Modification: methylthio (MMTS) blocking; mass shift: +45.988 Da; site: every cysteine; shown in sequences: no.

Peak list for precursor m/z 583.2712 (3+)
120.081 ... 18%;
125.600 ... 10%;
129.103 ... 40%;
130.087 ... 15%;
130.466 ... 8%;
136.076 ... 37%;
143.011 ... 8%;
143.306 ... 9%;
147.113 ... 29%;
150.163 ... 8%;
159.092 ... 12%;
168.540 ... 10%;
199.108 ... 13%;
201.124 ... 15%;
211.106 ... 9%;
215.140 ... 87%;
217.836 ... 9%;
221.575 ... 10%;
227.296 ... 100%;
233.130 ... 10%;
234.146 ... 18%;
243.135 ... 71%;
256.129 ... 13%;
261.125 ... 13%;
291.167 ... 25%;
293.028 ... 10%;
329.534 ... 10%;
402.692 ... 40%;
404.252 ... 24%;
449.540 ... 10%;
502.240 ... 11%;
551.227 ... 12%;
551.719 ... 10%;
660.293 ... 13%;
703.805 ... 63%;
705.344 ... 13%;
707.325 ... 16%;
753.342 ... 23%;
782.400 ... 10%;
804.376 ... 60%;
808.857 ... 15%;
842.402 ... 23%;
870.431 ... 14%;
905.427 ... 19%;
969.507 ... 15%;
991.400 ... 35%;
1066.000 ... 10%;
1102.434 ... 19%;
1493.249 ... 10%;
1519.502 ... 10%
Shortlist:
- IEVSSLQCHADDIGSK	99%
Modified residues: only the fixed ones
Elemental formula: C71H118N20O27S2
Precursor error: +0.1 ppm
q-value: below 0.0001
Observed mass: 1746.792 Da
Peak annotations: [(129.103, "y1-H2O"), (130.087, "y1-NH3"), (147.113, "y1"), (201.124, "internal SL"), (215.140, "a2"), (234.146, "y2"), (243.135, "b2"), (291.167, "y3"), (404.252, "y4"), (551.227, "y10-H2O^2"), (551.719, "y10-NH3^2"), (660.293, "y12^2"), (703.805, "y13^2"), (705.344, "y7"), (753.342, "y14^2"), (808.857, "y15-H2O^2"), (842.402, "y8"), (991.400, "y9"), (1102.434, "y10-NH3")]

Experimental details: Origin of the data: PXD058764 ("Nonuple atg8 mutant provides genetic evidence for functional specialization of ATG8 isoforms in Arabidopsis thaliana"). Organism of origin: Arabidopsis thaliana. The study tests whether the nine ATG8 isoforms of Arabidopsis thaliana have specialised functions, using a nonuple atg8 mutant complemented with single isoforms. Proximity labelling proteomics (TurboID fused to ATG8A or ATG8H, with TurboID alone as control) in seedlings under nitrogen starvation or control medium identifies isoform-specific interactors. Sample conditions: strain: Col-0; material: seedlings, 7-day-old; extract: streptavidin pull-down of biotinylated proteins, on-bead trypsin digest. Enzyme used for proteolysis: trypsin. Acquisition details: instrument Orbitrap Exploris 480, fragmentation HCD.